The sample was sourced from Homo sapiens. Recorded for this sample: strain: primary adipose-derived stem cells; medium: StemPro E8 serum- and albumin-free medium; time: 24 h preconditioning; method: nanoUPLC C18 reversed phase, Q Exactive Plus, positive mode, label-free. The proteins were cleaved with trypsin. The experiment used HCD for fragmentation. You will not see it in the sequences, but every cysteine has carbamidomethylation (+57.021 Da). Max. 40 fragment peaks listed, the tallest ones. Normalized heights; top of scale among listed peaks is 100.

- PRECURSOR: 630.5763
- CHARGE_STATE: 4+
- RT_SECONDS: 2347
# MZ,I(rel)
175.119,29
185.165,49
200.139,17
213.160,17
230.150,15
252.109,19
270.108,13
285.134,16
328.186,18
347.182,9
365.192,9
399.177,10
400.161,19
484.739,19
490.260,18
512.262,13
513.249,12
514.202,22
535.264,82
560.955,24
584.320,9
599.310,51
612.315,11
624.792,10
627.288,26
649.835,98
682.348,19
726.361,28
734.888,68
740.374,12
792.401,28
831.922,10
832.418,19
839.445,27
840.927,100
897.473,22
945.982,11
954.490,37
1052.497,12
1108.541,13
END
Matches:
- VLDFHNLPDGITKTTGFCATRR (confidence 0.99)
Elemental formula: C110H175N33O33S; Calculated monoisotopic mass: 2518.2751 Da; Precursor mass error: +0.4 ppm; Share of listed intensity explained: 92%; Bonds covered: 14 of 21; Source protein: Collagen alpha-1(V) chain (COL5A1, P20908); Protein positions: 45-66; Protein's organism: Homo sapiens; Stretches of unproven order: V1-L2, T15-R21
Peak assignments:
y1: 175.119
a2: 185.165
b2: 213.160
int TK: 230.150
int HN: 252.109
int PDG: 270.108
int FH: 285.134
b3: 328.186
int HNL: 365.192
int FHN: 399.177
int DFH: 400.161
y8++: 484.739
y13+++: 490.260
int FHNL: 512.262
int DFHN: 514.202
y9++: 535.264
y15+++: 560.955
a5: 584.320
y10++: 599.310
b5: 612.315
y11++: 649.835
y18+++: 682.348
b6: 726.361
y13++: 734.888
y14++: 792.401
y15-H2O++: 831.922
y15-NH3++: 832.418
b7: 839.445
y15++: 840.927
y16++: 897.473
y17-NH3++: 945.982
y17++: 954.490
y9-NH3: 1052.497
b10: 1108.541